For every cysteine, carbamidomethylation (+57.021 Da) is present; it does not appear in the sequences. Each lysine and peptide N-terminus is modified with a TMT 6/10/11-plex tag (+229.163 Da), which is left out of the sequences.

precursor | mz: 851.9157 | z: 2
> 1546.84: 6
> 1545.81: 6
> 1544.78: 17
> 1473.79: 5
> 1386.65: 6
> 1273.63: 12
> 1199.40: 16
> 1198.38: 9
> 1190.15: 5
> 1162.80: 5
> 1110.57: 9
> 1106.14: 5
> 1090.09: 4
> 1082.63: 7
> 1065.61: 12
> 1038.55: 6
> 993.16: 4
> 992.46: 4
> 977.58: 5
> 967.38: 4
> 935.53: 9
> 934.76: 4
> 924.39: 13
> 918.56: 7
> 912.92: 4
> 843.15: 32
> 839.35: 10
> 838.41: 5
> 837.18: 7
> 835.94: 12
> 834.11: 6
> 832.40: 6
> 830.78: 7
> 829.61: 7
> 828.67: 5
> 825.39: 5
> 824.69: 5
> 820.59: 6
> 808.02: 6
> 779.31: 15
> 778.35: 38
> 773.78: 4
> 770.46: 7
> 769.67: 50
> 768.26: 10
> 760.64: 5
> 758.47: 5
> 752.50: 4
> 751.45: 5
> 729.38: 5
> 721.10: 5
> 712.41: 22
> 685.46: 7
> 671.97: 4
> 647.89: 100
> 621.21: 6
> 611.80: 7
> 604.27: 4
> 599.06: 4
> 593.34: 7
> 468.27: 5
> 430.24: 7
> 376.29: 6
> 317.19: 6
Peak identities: 621.21 y5; 768.26 y6; 924.39 y7; 1110.57 y9; 1273.63 y10; 1386.65 y11; 317.19 b1; 430.24 b2; 593.34 b3; 935.53 b6; 1082.63 b7; 647.89 b9 2+; 712.41 b10 2+; 769.67 b11 2+; 604.27 y5-NH3; 918.56 b6-NH3; 1065.61 b7-NH3; 751.45 a5; 843.15 precursor-H2O 2+
Potential peptides:
  SIYGERFPDENF | 0.99
Chemical formula: C75[13C]4H112N17[15N]O24
Error: -1.9 ppm
Matched intensity: 51%
Bonds covered: 9 of 11
Observed mass: 1701.817 Da
Specificity: one end was not made by the enzyme

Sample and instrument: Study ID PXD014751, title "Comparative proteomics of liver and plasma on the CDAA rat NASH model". The sample derives from Rattus norvegicus. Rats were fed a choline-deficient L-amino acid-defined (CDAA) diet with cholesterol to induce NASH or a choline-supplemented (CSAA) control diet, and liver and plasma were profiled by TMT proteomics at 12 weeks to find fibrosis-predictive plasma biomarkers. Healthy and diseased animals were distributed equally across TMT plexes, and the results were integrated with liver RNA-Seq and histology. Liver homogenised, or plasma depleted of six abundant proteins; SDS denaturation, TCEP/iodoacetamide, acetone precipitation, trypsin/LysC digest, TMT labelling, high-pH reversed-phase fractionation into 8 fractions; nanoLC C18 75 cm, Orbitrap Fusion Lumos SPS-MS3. Protein cleavage by trypsin. Note that the data were acquired on Orbitrap Fusion Lumos with CID fragmentation. Fragment tolerance: 0.5 m/z.